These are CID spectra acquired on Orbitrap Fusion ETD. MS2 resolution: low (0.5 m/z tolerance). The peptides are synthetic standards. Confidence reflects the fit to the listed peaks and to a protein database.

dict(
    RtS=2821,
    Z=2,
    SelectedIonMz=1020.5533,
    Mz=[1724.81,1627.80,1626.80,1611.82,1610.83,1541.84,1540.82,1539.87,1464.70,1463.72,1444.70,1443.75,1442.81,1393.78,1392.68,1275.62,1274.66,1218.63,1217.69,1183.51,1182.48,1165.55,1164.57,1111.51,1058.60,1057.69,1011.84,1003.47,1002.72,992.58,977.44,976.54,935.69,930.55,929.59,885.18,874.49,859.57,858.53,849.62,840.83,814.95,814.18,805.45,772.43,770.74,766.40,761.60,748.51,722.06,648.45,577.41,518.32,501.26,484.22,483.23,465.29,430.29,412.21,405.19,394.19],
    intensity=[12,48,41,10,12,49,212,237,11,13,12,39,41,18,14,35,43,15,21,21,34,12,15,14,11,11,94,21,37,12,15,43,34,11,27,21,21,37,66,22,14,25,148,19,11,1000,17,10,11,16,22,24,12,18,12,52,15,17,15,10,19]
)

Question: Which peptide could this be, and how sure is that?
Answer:
1. VATAASPPAGC[Carbamidomethyl]QAPIAFLGLK: 99%

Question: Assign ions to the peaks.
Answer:
770.74 → y15++
1539.87 → y15+
1540.82 → y15+ isotope
814.18 → y16++
1011.84 → parent-H2O++
858.53 → y8+
483.23 → b6-H2O+
1627.80 → y16+ isotope
1274.66 → y12+
1626.80 → y16+
1442.81 → y14+
1443.75 → y14+ isotope
859.57 → y8+ isotope
1275.62 → y12+ isotope
1182.48 → b13+
935.69 → y19++
929.59 → y9+
577.41 → y5+
648.45 → y6+
849.62 → y17++
1183.51 → b13+ isotope
885.18 → y18++
1217.69 → y11+
430.29 → y4+
1218.63 → y11+ isotope
1392.68 → b15+
1111.51 → b12+
1463.72 → b16+
484.22 → b6-H2O+ isotope
1610.83 → b17+
1464.70 → b16+ isotope
930.55 → y9+ isotope
1611.82 → b17+ isotope

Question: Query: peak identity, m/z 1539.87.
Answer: Ion: y15+. m/z: 1539.87. Corresponds to the last 15 residues (PPAGCQAPIAFLGLK), charge 1+.

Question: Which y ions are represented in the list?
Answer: y4, y5, y6, y8, y9, y11, y12, y14, y15, y16, y17, y18 and y19.